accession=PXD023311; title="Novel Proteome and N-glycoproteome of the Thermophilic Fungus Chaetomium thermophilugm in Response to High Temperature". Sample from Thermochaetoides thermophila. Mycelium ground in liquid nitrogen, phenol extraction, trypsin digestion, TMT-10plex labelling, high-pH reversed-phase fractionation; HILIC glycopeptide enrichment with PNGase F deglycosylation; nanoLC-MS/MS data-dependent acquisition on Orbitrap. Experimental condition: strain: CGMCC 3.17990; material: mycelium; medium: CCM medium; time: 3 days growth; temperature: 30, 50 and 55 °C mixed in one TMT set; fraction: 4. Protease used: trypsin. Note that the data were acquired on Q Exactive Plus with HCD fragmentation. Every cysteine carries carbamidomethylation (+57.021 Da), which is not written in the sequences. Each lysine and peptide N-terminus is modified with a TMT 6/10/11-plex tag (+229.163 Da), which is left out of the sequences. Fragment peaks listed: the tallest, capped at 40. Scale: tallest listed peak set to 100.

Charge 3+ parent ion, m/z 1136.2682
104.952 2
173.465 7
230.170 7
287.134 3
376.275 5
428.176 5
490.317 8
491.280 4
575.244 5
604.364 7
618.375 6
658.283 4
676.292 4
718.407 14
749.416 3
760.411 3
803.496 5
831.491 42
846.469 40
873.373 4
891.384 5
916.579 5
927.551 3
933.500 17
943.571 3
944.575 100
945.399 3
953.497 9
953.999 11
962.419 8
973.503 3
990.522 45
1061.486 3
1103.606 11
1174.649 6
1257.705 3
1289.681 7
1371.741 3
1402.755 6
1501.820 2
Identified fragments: 376.275 is y1, 490.317 is y2, 618.375 is y3, 749.416 is y4, 846.469 is y5, 933.500 is y6, 990.522 is y7, 1103.606 is y8, 1174.649 is y9, 1289.681 is y10, 1402.755 is y11, 1501.820 is y12, 491.280 is b2, 604.364 is b3, 718.407 is b4, 831.491 is b5, 944.575 is b6, 1257.705 is b9, 1371.741 is b10, 973.503 is y7-NH3, 927.551 is b6-NH3, 803.496 is a5, 916.579 is a6, 287.134 is internal SQA, 428.176 is internal PSEN, 575.244 is internal PSENF, 676.292 is internal PSENFT, 230.170 is tag ion
Proposed peptide: NFINLIPSENFTSQAVLDALGSPMQNK
Certainty: confident, 99%
Calculated mass: 3405.8008 Da
Precursor error: -5.3 ppm
Explained intensity: 86%
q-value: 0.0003
Precursor neutral mass: 3405.783 Da
Order not fixed by the main ion series: N1-F2, P7-E9, F11-A15